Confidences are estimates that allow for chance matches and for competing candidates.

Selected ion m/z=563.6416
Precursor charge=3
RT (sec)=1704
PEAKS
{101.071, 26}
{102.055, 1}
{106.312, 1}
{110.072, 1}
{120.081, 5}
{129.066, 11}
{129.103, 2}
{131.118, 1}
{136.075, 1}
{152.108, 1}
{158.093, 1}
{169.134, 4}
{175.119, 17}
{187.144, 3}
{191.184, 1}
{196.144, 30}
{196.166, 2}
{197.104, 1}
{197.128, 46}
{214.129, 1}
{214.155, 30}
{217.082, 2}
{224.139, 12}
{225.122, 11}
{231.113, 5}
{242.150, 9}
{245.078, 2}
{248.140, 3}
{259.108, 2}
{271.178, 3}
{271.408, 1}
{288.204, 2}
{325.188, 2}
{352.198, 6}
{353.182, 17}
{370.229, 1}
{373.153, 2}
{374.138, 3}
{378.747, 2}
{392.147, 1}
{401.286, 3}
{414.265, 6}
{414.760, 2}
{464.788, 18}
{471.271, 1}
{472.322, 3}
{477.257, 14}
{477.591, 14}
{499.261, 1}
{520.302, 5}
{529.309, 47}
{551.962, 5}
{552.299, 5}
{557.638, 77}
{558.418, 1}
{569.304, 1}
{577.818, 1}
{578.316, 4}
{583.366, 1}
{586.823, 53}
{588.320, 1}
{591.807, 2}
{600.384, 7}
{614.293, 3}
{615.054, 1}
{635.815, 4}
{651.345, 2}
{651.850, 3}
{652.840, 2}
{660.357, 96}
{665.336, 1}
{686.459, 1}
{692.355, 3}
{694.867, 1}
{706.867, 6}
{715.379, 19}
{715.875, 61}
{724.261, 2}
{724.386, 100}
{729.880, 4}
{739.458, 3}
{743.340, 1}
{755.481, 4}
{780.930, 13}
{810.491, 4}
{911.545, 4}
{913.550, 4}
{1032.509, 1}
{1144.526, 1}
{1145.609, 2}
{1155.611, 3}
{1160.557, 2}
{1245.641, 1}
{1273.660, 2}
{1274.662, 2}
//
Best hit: QIQFDETARQALLR, 99%
Mods: none; Molecular formula: C73H121N23O23; Precursor mass error: +1.4 ppm; Bonds covered: 13 of 13; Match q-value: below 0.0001; Protein: Chaperonin GroEL (groEL, B2UKV8); Organism: Akkermansia muciniphila; Measured neutral mass: 1687.903 Da; Residues whose order the peaks leave open: none
What each peak is: 101.07 is a1, 102.06 is immonium E, 120.08 is immonium F, 158.09 is y1-NH3, 175.12 is y1, 214.16 is a2, 217.08 is int. DE-CO, 224.14 is b2-H2O, 225.12 is b2-NH3, 242.15 is b2, 245.08 is int. DE, 271.18 is y2-NH3, 288.20 is y2, 352.20 is b3-H2O, 353.18 is b3-NH3, 370.23 is y6-NH3(2+), 374.14 is int. FDE-H2O, 378.75 is y6(2+), 392.15 is int. FDE, 401.29 is y3, 414.27 is y7(2+), 464.79 is y8(2+), 472.32 is y4, 520.30 is y9-H2O(2+), 529.31 is y9(2+), 557.64 is prec-H2O(3+), 577.82 is y10-H2O(2+), 578.32 is y10-NH3(2+), 586.82 is y10(2+), 600.38 is y5, 614.29 is b5-H2O, 635.82 is b11-H2O(2+), 651.85 is y11-NH3(2+), 660.36 is y11(2+), 692.36 is b12-H2O(2+), 715.38 is y12-H2O(2+), 715.88 is y12-NH3(2+), 724.39 is y12(2+), 739.46 is y6-NH3, 743.34 is b6-H2O, 780.93 is y13(2+), 810.49 is y7-NH3, 911.55 is y8-NH3, 1155.61 is y10-NH3

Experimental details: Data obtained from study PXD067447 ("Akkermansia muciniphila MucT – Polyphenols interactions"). The analysed material came from Akkermansia muciniphila ATCC BAA-835. Sample conditions: strain: MucT (ATCC BAA-835); material: cells; medium: basal medium; treatment: vehicle control; time: 12 h. The sample was digested using trypsin. The fragmentation method was HCD, and the measurements were made on Orbitrap Exploris 480.